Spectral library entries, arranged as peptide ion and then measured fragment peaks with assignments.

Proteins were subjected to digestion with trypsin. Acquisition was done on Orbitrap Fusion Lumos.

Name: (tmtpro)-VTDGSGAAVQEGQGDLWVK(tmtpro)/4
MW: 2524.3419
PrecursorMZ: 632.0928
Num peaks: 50
111.429 31
159.091 274 imm(W)
161.102 33
199.611 33
226.817 694
226.833 160
228.134 43 internal VQ
247.330 33
258.108 40 internal QE
258.160 59
259.367 36
266.077 32
270.741 35
297.119 67 internal QEG-H2O
301.676 36
305.215 59 intact tag
315.128 44 internal QEG
341.108 49
373.702 202
382.708 40
388.290 39
402.213 308
404.282 191 b1
411.219 124
446.737 229
451.319 999 y1
482.256 66
550.387 672 y2
597.223 38
598.212 49
615.234 33
620.355 118 b3
639.351 31
660.337 33
677.377 103 b4
736.466 257 y3
764.412 75 b5
803.418 50 b6-H2O
821.430 313 b6
849.549 53 y4
892.469 197 b7
897.456 48
963.506 324 b8
967.479 85
1021.602 35 y6
1062.571 169 b9
1155.961 50
1190.626 45 b10
1437.578 35
2340.861 39
Assignment confidence: near certain